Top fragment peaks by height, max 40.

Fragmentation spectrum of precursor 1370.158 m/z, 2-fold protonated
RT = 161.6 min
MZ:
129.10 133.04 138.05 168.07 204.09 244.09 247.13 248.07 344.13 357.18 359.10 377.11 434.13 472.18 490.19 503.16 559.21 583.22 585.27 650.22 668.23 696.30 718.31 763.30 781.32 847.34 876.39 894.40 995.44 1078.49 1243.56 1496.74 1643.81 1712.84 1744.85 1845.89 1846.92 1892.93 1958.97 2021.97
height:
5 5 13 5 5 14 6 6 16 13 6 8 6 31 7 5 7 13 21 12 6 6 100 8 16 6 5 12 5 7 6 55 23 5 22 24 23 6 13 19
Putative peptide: C(+57.02)SEGSFLLTTFPRPVTVEPMDQLD [almost certain]
Modifications: carbamidomethylation on C1
Backbone bonds with an ion: 13 of 23
Protein match: Non-POU domain-containing octamer-binding protein (NONO, Q15233)
Taxon: Homo sapiens
Measured neutral mass: 2738.301 Da
Stretches of unproven order: C1-S2, S5-F6, P12-R13, P14-V17, P19-Q22, L23-D24
Ions assigned:
y2+: 247.13
y6+: 718.31
y7+: 847.34
y14+: 1643.81
y15+: 1744.85
y16+: 1845.89
y17+: 1958.97
b2+: 248.07
b3+: 377.11
b4+: 434.13
b6+: 668.23
b7+: 781.32
b8+: 894.40
b9+: 995.44
b11+: 1243.56
b13+: 1496.74
b17+: 1892.93
b18+: 2021.97
y3-H2O+: 357.18
b3-H2O+: 359.10
b5-H2O+: 503.16
b6-H2O+: 650.22
b7-H2O+: 763.30
b8-H2O+: 876.39
b10-H2O+: 1078.49
a1+: 133.04
int(DQ): 244.09
int(PMD): 344.13
int(PMDQ): 472.18
int(PMDQL): 585.27

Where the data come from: Sample organism: Homo sapiens. Conditions of this sample: method: strong cation exchange fractionation; extract: strong cation exchange peptide fraction; fraction: SCX fraction 5. Peptides were fragmented with HCD.